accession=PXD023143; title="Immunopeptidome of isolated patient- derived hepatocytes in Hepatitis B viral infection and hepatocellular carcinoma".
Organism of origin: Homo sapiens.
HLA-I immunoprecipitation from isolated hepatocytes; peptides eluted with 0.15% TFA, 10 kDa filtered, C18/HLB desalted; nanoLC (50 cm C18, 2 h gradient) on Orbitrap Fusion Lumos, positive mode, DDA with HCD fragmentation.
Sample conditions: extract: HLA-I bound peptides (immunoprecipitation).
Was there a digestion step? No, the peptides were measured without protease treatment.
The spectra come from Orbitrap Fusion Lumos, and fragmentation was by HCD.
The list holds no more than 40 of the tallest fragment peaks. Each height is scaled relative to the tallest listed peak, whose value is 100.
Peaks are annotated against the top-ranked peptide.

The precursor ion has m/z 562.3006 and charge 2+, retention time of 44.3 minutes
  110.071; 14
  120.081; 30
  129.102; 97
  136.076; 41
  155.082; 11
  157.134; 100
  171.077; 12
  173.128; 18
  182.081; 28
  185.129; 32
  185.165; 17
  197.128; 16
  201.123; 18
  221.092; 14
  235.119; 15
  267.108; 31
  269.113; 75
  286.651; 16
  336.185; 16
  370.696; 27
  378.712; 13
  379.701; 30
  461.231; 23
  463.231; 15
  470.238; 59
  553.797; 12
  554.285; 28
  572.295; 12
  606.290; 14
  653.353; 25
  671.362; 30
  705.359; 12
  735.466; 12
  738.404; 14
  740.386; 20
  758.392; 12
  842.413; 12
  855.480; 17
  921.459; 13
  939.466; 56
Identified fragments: y(1) = 182.081, y(2) = 269.113, y(5) = 606.290, y(6) = 705.359, y(7) = 842.413, y(8) = 939.466, y(8)++ = 470.238, b(2) = 185.129, b(7)++ = 378.712, b(8) = 855.480, y(8)-H2O = 921.459, y(8)-H2O++ = 461.231, b(7)-H2O = 738.404, a(2) = 157.134, int. TV-CO = 173.128, int. TV = 201.123, int. PH = 235.119, int. PHVHT = 572.295, int. PHVHTV = 671.362, imm(H) = 110.071, imm(Y) = 136.076
Best candidate: ALPHVHTVSY (very strong, 99%)
Mods: none
Elemental formula: C52H78N14O14
Precursor mass error: +4.0 ppm
Backbone bonds with an ion: 7 of 9
From protein: Tripeptidyl-peptidase 1 (TPP1, O14773)
Protein positions: 316-325
Organism: Homo sapiens
Precursor neutral mass: 1122.587 Da